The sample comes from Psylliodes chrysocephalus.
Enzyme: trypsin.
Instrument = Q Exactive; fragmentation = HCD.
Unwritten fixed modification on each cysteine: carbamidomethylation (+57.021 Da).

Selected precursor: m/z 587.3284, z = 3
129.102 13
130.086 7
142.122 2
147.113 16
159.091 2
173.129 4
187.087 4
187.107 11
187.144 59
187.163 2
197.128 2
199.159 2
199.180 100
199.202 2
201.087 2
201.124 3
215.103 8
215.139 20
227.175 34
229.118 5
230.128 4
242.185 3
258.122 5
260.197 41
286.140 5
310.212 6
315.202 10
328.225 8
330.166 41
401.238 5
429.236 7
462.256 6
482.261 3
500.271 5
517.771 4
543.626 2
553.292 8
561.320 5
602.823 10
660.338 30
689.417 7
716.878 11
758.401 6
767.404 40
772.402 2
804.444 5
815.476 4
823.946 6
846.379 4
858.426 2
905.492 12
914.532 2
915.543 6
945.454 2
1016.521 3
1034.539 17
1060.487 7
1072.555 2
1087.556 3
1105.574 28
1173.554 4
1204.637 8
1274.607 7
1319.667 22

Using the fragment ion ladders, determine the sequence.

A neutral mass of 1758.963 Da follows from the precursor at m/z 587.3284 with charge 3+.

y-ion ladder, read starting at the C-terminus, from H2O plus a proton (19.018):
y1 147.113: +128.095 = K
y2 260.197: +113.084 = L/I
y4 462.256: +202.059 = a gap that may be A + M, or D + S (this step gives no order)
y5 561.320: +99.064 = V
y6 689.417: +128.097 = K
y7 804.444: +115.027 = D
y8 905.492: +101.048 = T
y9 1034.539: +129.047 = E
y10 1105.574: +71.035 = A
y11 1204.637: +99.063 = V
y12 1319.667: +115.030 = D
The last y ion falls 440.30 short of MH+, which corresponds to a gap (residues unknown)

Reading the b ions from the N-terminus, with a proton (1.007) as the start:
b2 227.175: +226.168 = possibly L/I + L/I
b3 328.225: +101.050 = T

Across the two ladders, b 328.225 to the complement of y 1319.667: 113.09 = L/I

Result: <226.168>TLDVAETDKV<202.059>LK, incomplete where a mass is shown. L is written for L/I.

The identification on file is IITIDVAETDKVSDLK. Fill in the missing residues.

226.168: II, 226.168 by calculation
202.059: SD, 202.059 by calculation
The whole peptide comes to 1758.961 Da, against 1758.963 measured.

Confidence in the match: almost certain, 99%
Fragment matches: {"y1": 147.113, "y2": 260.197, "y4": 462.256, "y5": 561.320, "y6": 689.417, "y7": 804.444, "y8": 905.492, "y9": 1034.539, "y9²⁺": 517.771, "y10": 1105.574, "y10²⁺": 553.292, "y11": 1204.637, "y11²⁺": 602.823, "y12": 1319.667, "y12²⁺": 660.338, "y13²⁺": 716.878, "y14²⁺": 767.404, "y15²⁺": 823.946, "b2": 227.175, "b3": 328.225, "y1-H2O": 129.102, "y1-NH3": 130.086, "y2-H2O": 242.185, "y9-H2O": 1016.521, "y10-H2O": 1087.556, "y14-H2O²⁺": 758.401, "b3-H2O": 310.212, "a2": 199.180, "internal VS": 187.107, "internal IT-CO": 187.144, "internal IT-H2O": 197.128, "internal AE": 201.087, "internal ID-CO": 201.124, "internal DV": 215.103, "internal IT": 215.139, "internal ID": 229.118, "internal DVA": 286.140, "internal KVS": 315.202, "internal TID": 330.166, "internal TIDV": 429.236}